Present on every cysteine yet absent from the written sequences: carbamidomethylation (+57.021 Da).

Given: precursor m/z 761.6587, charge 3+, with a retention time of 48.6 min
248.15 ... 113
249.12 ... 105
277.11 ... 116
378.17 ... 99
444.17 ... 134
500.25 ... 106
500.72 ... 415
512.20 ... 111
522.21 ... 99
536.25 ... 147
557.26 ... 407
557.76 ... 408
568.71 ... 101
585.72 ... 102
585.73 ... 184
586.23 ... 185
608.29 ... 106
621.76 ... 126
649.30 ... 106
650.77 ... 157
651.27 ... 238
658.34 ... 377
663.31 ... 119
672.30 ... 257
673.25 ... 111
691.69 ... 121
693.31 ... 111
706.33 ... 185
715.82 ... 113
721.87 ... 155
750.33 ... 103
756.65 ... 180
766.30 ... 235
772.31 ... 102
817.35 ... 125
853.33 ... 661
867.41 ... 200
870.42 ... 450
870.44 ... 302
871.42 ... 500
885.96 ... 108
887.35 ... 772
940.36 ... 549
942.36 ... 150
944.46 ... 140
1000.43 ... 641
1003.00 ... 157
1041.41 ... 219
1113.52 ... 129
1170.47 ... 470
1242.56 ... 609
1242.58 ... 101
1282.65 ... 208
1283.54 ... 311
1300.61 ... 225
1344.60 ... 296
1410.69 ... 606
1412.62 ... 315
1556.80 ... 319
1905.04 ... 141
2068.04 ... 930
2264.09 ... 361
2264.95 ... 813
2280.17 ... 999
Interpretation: DHEGFSVDIIETSSDDCQTK, high
PTMs: only the fixed ones | Chemical formula: C93H143N25O40S | Mass error: -4.5 ppm | Explained intensity: 45% | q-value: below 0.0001 | Neutral mass: 2281.954 Da
Assigned peaks:
y4 536.25
y5 651.27
y6 766.30
y7 853.33
y8 940.36
y9 1041.41
y10 1170.47
y10^2 585.73
y11 1283.54
b5 586.23
b6 673.25
b7 772.31
b8 887.35
b8^2 444.17
b9 1000.43
b9^2 500.72
b10 1113.52
b10^2 557.26
b11 1242.56
b12^2 672.30
b13^2 715.82
y9-H2O^2 512.20
b12-H2O^2 663.31
b13-H2O 1412.62
b14-H2O^2 750.33
b10^2 M+1 557.76

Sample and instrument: The protein sample was treated with trypsin for digestion.